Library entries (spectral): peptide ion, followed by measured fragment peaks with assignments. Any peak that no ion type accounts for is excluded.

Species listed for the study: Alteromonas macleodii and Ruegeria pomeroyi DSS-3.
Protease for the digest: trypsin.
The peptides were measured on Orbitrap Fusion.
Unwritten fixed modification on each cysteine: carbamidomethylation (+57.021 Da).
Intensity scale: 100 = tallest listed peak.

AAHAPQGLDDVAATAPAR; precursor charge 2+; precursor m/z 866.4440
* 169.097, 3.0 = int. AP
* 173.092, 2.5 = int. AT
* 175.119, 6.7 = y1
* 181.109, 5.5 = int. AH-CO
* 186.087, 8.7 = int. QG
* 209.103, 20.7 = int. AH
* 226.118, 3.4 = int. PQ
* 262.130, 15.2 = b3-H2O
* 280.140, 87.5 = b3
* 283.141, 1.5 = int. PQG
* 323.183, 15.3 = a4
* 326.182, 4.3 = y3-NH3
* 343.208, 5.3 = y3
* 351.177, 50.2 = b4
* 414.245, 3.9 = y4
* 511.251, 2.5 = int. PQGLD
* 515.295, 3.1 = y5
* 586.332, 3.9 = y6
* 657.370, 5.4 = y7
* 691.357, 11.8 = y14^2
* 726.872, 3.1 = y15^2
* 756.434, 13.3 = y8
* 795.404, 8.6 = y16^2
* 871.460, 11.0 = y9
* 986.489, 6.5 = y10
* 1099.573, 3.0 = y11
* 1156.596, 11.6 = y12
* 1267.618, 2.8 = y13-NH3
* 1284.659, 3.3 = y13
* 1300.630, 3.1 = b14-H2O
* 1363.704, 3.2 = y14-H2O
* 1364.690, 3.4 = y14-NH3
* 1381.708, 100.0 = y14
* 1452.746, 16.2 = y15
Conf.: high, 99%

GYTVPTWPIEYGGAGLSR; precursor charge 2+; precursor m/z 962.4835
* 159.091, 21.9 = imm(W)
* 171.113, 6.8 = int. GL
* 173.128, 5.1 = int. TV-CO
* 175.119, 10.2 = y1
* 181.097, 6.4 = int. PT-H2O
* 183.113, 2.2 = int. TV-H2O
* 183.149, 4.3 = int. PI-CO
* 193.097, 15.1 = a2
* 199.107, 8.1 = int. PT
* 201.123, 4.4 = int. TV
* 211.144, 4.3 = int. PI
* 221.092, 20.4 = b2
* 245.128, 4.3 = y2-NH3
* 278.115, 3.9 = int. YGG
* 304.129, 60.9 = b3-H2O
* 322.140, 38.7 = b3
* 367.176, 11.3 = int. PTW-H2O
* 385.186, 8.4 = int. PTW
* 403.199, 12.9 = b4-H2O
* 560.295, 9.2 = y11^2
* 617.340, 9.1 = y7
* 653.332, 8.5 = y12^2
* 752.383, 8.4 = y14^2
* 780.397, 14.3 = y8
* 909.446, 9.1 = y9
* 1119.579, 85.9 = y11
* 1305.656, 12.2 = y12
* 1485.741, 7.1 = y14-H2O
* 1503.758, 100.0 = y14
Conf.: high, 99%

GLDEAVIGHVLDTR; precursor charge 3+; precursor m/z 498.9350
* 158.092, 3.0 = y1-NH3
* 167.093, 3.1 = int. GH-CO
* 171.113, 28.3 = b2
* 175.119, 16.5 = y1
* 195.088, 9.4 = int. GH
* 201.087, 6.1 = int. EA
* 201.123, 5.0 = int. LD-CO
* 217.082, 13.4 = int. DT
* 229.118, 5.9 = int. LD
* 237.136, 2.9 = int. HV
* 245.076, 41.3 = int. DE
* 276.166, 100.0 = y2
* 286.138, 8.2 = b3
* 294.155, 6.6 = int. GHV
* 298.103, 3.4 = int. DEA-H2O
* 308.171, 6.8 = int. IGH
* 316.113, 47.1 = int. DEA
* 370.706, 8.0 = y6^2
* 387.187, 4.1 = a4
* 391.193, 4.7 = y3
* 399.216, 9.7 = y7^2
* 407.239, 6.5 = int. VIGH
* 415.183, 11.9 = b4
* 455.759, 10.8 = y8^2
* 465.245, 5.3 = int. HVLD
* 504.279, 14.1 = y4
* 540.811, 4.5 = y10^2
* 603.346, 15.8 = y5
* 662.845, 3.4 = y12^2
* 740.403, 11.7 = y6
* 797.425, 45.1 = y7
* 910.509, 30.0 = y8
* 1009.579, 5.1 = y9
Conf.: high, 99%

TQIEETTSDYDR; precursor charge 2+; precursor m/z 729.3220
* 158.092, 2.3 = y1-NH3
* 175.119, 26.0 = y1
* 202.119, 5.9 = a2
* 212.102, 6.0 = b2-H2O
* 213.087, 4.3 = b2-NH3
* 215.139, 4.2 = int. IE-CO
* 230.113, 100.0 = b2
* 243.133, 6.3 = int. IE
* 259.092, 3.0 = int. EE
* 273.119, 2.6 = y2-NH3
* 290.147, 3.1 = y2
* 325.186, 2.3 = b3-H2O
* 326.171, 2.0 = b3-NH3
* 343.198, 10.7 = b3
* 372.173, 2.6 = int. IEE
* 436.180, 1.6 = y3-NH3
* 453.209, 23.4 = y3
* 455.210, 1.3 = b4-NH3
* 568.234, 4.5 = y4
* 655.266, 10.8 = y5
* 756.314, 14.3 = y6
* 857.362, 26.9 = y7
* 968.395, 5.4 = y8-H2O
* 986.404, 29.7 = y8
* 1097.435, 9.7 = y9-H2O
* 1115.447, 49.7 = y9
* 1228.533, 58.5 = y10
* 1339.570, 2.1 = y11-NH3
Conf.: high, 99%

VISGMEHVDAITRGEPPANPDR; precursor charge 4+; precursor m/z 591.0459
* 175.119, 38.4 = y1
* 185.165, 100.0 = a2
* 209.139, 7.4 = int. HV-CO
* 213.087, 2.4 = int. PD
* 213.159, 21.5 = b2
* 237.134, 5.9 = int. HV
* 249.098, 7.8 = int. EH-H2O
* 261.090, 3.6 = int. ME
* 267.108, 8.6 = int. EH
* 276.101, 7.3 = int. SGM
* 352.161, 3.1 = int. HVD
* 370.172, 7.2 = y3-NH3
* 380.192, 4.8 = int. PPAN
* 383.695, 15.3 = y7^2
* 387.198, 7.9 = y3
* 405.143, 3.6 = int. SGME
* 484.215, 2.9 = y4-NH3
* 501.241, 3.6 = y4
* 572.278, 2.8 = y5
* 582.295, 23.6 = y16^3
* 605.303, 5.0 = y11^2
* 625.310, 4.3 = y17^3
* 661.843, 4.6 = y12^2
* 668.989, 4.6 = y18^3
* 669.330, 12.1 = y6
* 687.996, 10.7 = y19^3
* 697.362, 32.0 = y13^2
* 717.007, 65.9 = y20^3
* 746.364, 2.5 = y14-NH3^2
* 749.362, 5.9 = y7-NH3
* 754.707, 6.4 = y21^3
* 754.876, 56.2 = y14^2
* 766.383, 40.2 = y7
* 804.409, 48.9 = y15^2
* 872.939, 33.1 = y16^2
* 928.453, 2.9 = y17-H2O^2
* 937.461, 14.3 = y17^2
* 952.448, 7.6 = y9
* 1031.494, 2.5 = y19^2
* 1075.011, 2.7 = y20^2
Conf.: high, 99%

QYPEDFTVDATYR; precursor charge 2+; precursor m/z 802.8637
* 158.092, 4.8 = y1-NH3
* 175.119, 27.3 = y1
* 199.107, 19.2 = int. PE-CO
* 227.102, 22.6 = int. PE
* 264.134, 56.0 = a2
* 274.118, 25.7 = b2-H2O
* 275.100, 3.3 = b2-NH3
* 292.129, 11.8 = b2
* 338.183, 3.7 = y2
* 342.129, 51.9 = int. PED
* 389.185, 4.3 = b3
* 439.230, 4.4 = y3
* 489.199, 5.0 = int. PEDF
* 492.253, 3.4 = y4-H2O
* 510.267, 43.4 = y4
* 615.245, 4.5 = b5-H2O
* 625.293, 22.4 = y5
* 648.297, 4.3 = y11-H2O^2
* 657.302, 17.8 = y11^2
* 724.361, 18.1 = y6
* 793.856, 7.1 = prec-H2O^2
* 825.409, 36.2 = y7
* 972.476, 33.4 = y8
* 1087.503, 39.5 = y9
* 1216.550, 19.1 = y10
* 1313.598, 100.0 = y11
Conf.: high, 99%